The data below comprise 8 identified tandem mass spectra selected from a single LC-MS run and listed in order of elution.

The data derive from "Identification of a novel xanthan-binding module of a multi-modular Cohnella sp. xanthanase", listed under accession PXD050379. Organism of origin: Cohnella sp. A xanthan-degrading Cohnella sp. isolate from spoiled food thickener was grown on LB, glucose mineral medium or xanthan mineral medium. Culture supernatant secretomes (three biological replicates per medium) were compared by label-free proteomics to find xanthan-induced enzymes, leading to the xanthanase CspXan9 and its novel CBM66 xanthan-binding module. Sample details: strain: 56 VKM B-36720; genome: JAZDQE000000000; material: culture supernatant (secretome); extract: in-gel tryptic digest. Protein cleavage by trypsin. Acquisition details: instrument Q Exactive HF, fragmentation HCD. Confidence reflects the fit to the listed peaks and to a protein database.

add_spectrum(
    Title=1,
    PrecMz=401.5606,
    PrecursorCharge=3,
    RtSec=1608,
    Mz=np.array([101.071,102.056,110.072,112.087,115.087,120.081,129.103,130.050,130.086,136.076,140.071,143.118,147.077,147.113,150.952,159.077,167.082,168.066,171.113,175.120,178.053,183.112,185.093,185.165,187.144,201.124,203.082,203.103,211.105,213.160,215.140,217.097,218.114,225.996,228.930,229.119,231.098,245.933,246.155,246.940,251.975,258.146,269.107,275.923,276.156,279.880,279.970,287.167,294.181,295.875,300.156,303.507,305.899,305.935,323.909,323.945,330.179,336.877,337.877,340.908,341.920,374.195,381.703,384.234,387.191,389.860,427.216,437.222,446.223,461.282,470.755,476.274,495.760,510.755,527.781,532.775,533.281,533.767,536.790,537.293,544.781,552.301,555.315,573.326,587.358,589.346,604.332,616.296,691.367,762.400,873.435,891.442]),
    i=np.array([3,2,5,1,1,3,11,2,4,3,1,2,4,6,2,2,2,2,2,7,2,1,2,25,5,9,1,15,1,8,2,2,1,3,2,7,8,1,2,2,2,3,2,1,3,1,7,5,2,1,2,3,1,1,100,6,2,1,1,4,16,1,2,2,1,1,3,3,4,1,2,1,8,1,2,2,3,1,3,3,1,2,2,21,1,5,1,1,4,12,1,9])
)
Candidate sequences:
1. VLVEASAKEEK (prob. 0.99)
Peak assignments: {"102.06": "Imm-E", "129.10": "y_1-H2O", "130.09": "y_1-NH3", "147.11": "y_1", "185.17": "a_2", "203.10": "y_3(2+)", "213.16": "b_2", "258.15": "y_2-H2O", "276.16": "y_2", "300.16": "internal-VEA", "381.70": "y_7(2+)", "387.19": "y_3-H2O", "437.22": "y_8-H2O(2+)", "446.22": "y_8(2+)", "495.76": "y_9(2+)", "552.30": "y_10(2+)", "604.33": "y_5", "691.37": "y_6", "762.40": "y_7", "873.44": "y_8-H2O", "891.44": "y_8"}

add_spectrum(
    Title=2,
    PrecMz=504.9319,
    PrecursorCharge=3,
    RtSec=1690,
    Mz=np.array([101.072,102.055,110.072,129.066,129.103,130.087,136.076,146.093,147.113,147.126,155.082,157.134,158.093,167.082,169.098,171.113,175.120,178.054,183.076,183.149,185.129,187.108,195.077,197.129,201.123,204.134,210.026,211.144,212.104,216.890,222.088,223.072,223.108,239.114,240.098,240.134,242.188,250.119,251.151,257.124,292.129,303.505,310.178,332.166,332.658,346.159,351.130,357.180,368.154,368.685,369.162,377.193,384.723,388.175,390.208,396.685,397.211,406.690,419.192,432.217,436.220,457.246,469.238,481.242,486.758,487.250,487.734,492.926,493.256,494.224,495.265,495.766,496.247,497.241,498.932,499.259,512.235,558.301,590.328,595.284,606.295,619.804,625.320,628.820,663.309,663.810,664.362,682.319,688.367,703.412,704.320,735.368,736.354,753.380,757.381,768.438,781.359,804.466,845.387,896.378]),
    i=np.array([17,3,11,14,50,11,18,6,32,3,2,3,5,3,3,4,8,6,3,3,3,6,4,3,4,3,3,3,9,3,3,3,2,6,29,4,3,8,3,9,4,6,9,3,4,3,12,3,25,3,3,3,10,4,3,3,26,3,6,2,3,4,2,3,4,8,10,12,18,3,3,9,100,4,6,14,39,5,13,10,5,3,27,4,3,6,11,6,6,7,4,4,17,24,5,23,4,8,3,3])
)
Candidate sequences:
1. QKDEAHTLSIQSR (prob. 0.90)
Peak assignments: {"101.07": "a_1", "102.06": "Imm-E", "110.07": "Imm-H", "158.09": "y_1-NH3", "175.12": "y_1", "240.13": "b_2-NH3", "346.16": "b_6-H2O(2+)", "390.21": "y_3", "396.69": "b_7-H2O(2+)", "497.24": "b_9-NH3(2+)", "498.93": "parent-H2O(3+)", "499.26": "parent-NH3(3+)", "590.33": "y_5", "619.80": "y_11-H2O(2+)", "628.82": "y_11(2+)", "703.41": "y_6", "804.47": "y_7"}

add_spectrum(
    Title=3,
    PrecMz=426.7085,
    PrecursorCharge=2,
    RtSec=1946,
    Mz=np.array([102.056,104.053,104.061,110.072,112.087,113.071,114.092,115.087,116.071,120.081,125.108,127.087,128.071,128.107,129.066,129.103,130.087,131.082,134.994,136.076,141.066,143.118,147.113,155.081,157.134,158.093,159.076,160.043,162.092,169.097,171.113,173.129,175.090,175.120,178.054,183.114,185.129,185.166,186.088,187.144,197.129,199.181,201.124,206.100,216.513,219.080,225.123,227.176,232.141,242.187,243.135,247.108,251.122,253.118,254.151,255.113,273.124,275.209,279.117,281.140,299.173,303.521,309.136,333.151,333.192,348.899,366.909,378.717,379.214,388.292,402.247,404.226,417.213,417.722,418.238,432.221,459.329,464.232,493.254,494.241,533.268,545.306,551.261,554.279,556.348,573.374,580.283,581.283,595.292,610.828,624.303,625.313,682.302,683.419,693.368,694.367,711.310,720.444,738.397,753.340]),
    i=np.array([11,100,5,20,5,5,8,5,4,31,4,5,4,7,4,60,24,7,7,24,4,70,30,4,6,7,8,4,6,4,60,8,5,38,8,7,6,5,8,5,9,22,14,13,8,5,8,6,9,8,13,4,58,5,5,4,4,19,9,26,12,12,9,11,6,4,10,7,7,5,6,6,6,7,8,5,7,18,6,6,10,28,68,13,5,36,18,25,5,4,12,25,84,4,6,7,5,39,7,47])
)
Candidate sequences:
1. VAMSMTGR (prob. 0.99)
Peak assignments: {"104.05": "Imm-M", "112.09": "Imm-R-NH3", "143.12": "a_2", "158.09": "y_1-NH3", "171.11": "b_2", "175.12": "y_1", "232.14": "y_2", "333.19": "y_3", "464.23": "y_4", "551.26": "y_5", "682.30": "y_6", "753.34": "y_7"}

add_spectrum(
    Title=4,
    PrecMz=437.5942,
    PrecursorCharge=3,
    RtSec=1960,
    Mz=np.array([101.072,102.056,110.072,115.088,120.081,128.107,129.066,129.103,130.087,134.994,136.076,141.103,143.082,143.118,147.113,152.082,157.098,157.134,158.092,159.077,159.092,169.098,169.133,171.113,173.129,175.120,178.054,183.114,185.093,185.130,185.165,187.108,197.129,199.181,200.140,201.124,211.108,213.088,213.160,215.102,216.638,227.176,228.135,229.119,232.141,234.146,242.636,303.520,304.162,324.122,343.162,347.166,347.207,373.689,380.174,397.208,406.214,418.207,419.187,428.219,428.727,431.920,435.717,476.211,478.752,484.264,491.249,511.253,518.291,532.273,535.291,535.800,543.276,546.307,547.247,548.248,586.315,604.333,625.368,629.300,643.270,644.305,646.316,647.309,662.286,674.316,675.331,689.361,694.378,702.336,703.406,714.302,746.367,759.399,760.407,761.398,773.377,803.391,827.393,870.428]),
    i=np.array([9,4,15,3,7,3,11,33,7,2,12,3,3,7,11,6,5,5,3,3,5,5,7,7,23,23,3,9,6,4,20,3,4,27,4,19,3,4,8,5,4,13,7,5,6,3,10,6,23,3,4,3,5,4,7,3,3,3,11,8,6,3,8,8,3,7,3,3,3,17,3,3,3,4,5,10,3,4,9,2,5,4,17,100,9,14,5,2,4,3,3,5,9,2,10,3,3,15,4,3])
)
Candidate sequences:
1. KLLAIQTHC(cam)VK (prob. 0.90)
Peak assignments: {"101.07": "Imm-Q", "110.07": "Imm-H", "129.10": "y_1-H2O", "130.09": "y_1-NH3", "147.11": "y_1", "169.13": "b_3-H2O(2+)", "406.21": "y_3", "431.92": "parent-NH3(3+)", "478.75": "y_8(2+)", "535.29": "y_9(2+)", "543.28": "y_4"}

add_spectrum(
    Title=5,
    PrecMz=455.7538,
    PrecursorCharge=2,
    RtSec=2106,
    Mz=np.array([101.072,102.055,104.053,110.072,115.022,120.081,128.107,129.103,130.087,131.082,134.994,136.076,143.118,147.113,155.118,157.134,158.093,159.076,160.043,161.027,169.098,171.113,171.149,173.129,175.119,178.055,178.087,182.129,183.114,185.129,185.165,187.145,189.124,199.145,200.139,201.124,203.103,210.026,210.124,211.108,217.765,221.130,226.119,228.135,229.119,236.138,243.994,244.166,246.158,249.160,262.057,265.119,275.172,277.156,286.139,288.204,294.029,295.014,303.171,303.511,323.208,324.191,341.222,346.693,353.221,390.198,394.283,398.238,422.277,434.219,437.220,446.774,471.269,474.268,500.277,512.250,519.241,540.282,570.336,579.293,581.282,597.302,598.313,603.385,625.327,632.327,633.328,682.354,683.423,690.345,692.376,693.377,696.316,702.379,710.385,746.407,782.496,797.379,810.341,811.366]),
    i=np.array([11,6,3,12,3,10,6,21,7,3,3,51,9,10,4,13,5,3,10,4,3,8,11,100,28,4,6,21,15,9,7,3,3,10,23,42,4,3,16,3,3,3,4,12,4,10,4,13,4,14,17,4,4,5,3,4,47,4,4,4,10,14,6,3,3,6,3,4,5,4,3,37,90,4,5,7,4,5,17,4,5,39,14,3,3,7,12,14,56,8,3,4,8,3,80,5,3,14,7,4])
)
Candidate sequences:
1. TVLGTTYR (prob. 0.99)
Peak assignments: {"136.08": "Imm-Y", "158.09": "y_1-NH3", "173.13": "a_2", "175.12": "y_1", "183.11": "b_2-H2O", "201.12": "b_2", "346.69": "y_6-H2O(2+)", "353.22": "b_4-H2O", "540.28": "y_4", "579.29": "y_5-H2O", "597.30": "y_5", "692.38": "y_6-H2O", "710.39": "y_6"}

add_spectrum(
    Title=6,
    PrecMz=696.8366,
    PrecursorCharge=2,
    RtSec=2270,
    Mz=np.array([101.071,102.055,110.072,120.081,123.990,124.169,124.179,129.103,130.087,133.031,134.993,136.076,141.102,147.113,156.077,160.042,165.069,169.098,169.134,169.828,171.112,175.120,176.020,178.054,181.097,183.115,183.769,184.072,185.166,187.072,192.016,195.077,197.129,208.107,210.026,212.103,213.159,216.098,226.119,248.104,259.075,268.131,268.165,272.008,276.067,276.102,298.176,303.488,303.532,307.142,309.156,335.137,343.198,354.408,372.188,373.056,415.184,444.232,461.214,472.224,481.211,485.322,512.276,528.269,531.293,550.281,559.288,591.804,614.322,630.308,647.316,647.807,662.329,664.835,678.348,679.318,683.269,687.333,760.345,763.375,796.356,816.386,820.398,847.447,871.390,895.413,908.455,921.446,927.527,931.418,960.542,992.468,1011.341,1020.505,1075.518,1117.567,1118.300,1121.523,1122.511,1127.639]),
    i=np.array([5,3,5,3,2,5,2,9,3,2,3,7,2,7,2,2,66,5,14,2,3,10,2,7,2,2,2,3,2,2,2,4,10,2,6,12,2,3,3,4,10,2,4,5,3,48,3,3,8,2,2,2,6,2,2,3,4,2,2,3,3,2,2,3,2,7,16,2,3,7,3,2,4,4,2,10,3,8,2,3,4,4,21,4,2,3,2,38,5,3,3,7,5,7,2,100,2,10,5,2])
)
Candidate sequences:
1. M(ox)QPVTGTMNIER (prob. 0.99)
Peak assignments: {"101.07": "Imm-Q", "102.06": "Imm-E", "169.13": "internal-PV-CO", "175.12": "y_1", "197.13": "internal-PV", "212.10": "b_2-CH4SO", "226.12": "internal-QP", "248.10": "a_2", "259.08": "b_2-NH3", "276.10": "b_2", "298.18": "internal-PVT", "309.16": "b_3-CH4SO", "472.22": "b_4", "531.29": "y_4", "550.28": "y_10-H2O(2+)", "559.29": "y_10(2+)", "662.33": "y_5", "664.84": "parent-CH4SO(2+)", "763.38": "y_6", "820.40": "y_7", "921.45": "y_8", "1020.51": "y_9", "1117.57": "y_10"}

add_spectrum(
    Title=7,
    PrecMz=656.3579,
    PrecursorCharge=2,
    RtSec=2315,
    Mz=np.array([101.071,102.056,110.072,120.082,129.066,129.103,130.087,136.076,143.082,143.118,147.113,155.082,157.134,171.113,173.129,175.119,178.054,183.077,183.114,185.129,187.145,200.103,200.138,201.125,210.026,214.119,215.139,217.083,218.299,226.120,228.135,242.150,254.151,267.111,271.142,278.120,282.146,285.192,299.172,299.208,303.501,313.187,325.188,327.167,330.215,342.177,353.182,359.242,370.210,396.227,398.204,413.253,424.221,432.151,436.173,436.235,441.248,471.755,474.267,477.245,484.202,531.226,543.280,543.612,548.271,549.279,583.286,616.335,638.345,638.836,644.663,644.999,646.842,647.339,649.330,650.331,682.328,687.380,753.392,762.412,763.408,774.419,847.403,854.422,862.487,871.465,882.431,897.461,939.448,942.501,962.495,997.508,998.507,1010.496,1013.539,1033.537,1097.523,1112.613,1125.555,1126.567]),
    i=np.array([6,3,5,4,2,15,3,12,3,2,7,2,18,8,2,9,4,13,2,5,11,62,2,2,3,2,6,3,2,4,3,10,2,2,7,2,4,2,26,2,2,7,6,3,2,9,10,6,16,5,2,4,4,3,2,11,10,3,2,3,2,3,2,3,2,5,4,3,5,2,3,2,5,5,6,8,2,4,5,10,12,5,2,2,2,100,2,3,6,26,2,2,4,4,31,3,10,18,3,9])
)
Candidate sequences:
1. AQVAAPSAAADIAR (prob. 0.99)
Peak assignments: {"101.07": "Imm-Q", "143.08": "internal-AA", "143.12": "internal-VA-CO", "157.13": "internal-IA-CO", "171.11": "internal-VA", "175.12": "y_1", "183.08": "b_2-NH3", "185.13": "internal-IA", "200.10": "b_2", "200.14": "internal-QV-CO", "214.12": "internal-AAA", "228.14": "internal-QV", "242.15": "internal-VAA", "282.15": "b_3-NH3", "299.17": "b_3", "327.17": "internal-AAPS", "353.18": "b_4-NH3", "359.24": "y_3", "370.21": "b_4", "398.20": "internal-PSAAA", "413.25": "a_5", "424.22": "b_5-NH3", "436.24": "y_9(2+)", "441.25": "b_5", "471.76": "y_10(2+)", "474.27": "y_4", "687.38": "y_7", "774.42": "y_8", "871.47": "y_9", "942.50": "y_10", "1013.54": "y_11", "1112.61": "y_12"}

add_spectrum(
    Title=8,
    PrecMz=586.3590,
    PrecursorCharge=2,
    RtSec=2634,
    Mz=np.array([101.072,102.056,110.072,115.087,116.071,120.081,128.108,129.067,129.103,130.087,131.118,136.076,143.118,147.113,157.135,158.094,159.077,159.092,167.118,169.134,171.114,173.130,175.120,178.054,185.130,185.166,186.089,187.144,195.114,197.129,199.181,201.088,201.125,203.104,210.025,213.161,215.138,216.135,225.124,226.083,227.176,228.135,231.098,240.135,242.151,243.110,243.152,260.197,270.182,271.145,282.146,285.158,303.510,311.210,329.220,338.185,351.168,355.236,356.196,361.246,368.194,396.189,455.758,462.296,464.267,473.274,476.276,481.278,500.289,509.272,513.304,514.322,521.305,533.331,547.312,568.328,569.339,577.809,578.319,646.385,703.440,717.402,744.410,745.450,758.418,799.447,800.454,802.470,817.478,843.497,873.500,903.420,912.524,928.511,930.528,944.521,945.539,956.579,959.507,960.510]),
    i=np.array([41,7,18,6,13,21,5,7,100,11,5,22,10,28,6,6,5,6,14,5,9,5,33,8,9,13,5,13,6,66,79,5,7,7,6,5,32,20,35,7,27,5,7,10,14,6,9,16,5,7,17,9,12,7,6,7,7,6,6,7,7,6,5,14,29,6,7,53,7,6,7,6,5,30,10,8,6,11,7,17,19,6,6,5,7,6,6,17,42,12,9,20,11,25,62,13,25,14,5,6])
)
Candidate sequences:
1. SKLAQLAAEKL (prob. 0.85)
Peak assignments: {"101.07": "Imm-Q", "102.06": "Imm-E", "216.14": "b_2", "260.20": "y_2", "311.21": "b_3-H2O", "329.22": "b_3", "513.30": "y_5-H2O", "843.50": "y_8", "912.52": "b_9", "956.58": "y_9"}